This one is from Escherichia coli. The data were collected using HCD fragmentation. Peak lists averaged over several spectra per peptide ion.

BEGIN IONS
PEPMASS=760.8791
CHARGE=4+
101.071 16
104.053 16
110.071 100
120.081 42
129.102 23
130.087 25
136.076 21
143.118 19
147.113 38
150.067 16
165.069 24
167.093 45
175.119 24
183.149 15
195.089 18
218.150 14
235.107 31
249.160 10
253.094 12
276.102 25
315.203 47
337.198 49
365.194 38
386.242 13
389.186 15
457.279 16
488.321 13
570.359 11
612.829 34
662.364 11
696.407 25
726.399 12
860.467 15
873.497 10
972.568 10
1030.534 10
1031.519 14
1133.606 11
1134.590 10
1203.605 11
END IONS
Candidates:
1. GIGHPLGLQVHDVAGF[+0.9840]MQDDSGTHLAAPAK	good, 90%
Share of listed intensity explained: 68%
Bonds covered: 12 of 29
Source protein: Xaa-Pro dipeptidase (pepQ, P21165)
Assigned peaks: imm H = 110.071, a_4 = 337.198, y_3 = 315.203, int GH-CO = 167.093, imm F = 120.081, b_4 = 365.194, y_1 = 147.113, b_12++ = 612.829, y_1-NH3 = 130.087, y_1-H2O = 129.102, a_2 = 143.118, int GH = 195.089, imm M = 104.053, imm Q = 101.071, y_5 = 457.279, y_2 = 218.150, y_4 = 386.242, int HD = 253.094, b_15++ = 726.399, y_6 = 570.359, b_13++ = 662.364, b_10 = 972.568, b_9 = 873.497